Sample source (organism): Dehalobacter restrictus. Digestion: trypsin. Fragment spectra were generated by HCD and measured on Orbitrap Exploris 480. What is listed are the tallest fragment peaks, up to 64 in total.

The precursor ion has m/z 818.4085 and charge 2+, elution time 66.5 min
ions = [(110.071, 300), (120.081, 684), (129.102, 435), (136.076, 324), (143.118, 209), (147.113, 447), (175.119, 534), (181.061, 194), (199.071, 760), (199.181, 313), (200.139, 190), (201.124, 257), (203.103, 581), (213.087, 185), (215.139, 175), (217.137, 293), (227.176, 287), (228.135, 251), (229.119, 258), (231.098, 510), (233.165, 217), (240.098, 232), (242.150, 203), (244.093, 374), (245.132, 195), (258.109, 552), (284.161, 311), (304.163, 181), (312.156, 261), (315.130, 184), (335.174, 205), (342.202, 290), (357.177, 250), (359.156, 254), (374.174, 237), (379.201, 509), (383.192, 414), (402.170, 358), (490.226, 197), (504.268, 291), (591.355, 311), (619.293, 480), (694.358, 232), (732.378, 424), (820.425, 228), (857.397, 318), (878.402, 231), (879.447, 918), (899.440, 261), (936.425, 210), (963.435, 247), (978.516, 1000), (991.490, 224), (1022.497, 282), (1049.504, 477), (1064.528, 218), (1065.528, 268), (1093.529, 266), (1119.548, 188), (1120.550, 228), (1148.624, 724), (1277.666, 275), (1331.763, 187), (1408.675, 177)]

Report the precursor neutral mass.
That works out to 1634.802 Da: (m/z − 1.00728) × 2.

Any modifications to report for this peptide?
No, nothing to report.

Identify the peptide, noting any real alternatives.
TEQEGIVFIDEIDK [99%]

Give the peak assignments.
imm F 120.081
y1-H2O 129.102
y1 147.113
a2 203.103
b2-H2O 213.087
b2 231.098
internal-QEG 315.130
b3 359.156
y4 504.268
y5 619.293
y12-H2O^2 694.358
y6 732.378
y7 879.447
y8 978.516
y10 1148.624
y11 1277.666

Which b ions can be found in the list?
b2 and b3.

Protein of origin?
ATP-dependent protease ATPase subunit HslU (hslU, A0A857DI80), residues 263 to 276.

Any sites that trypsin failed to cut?
Missed sites: 0.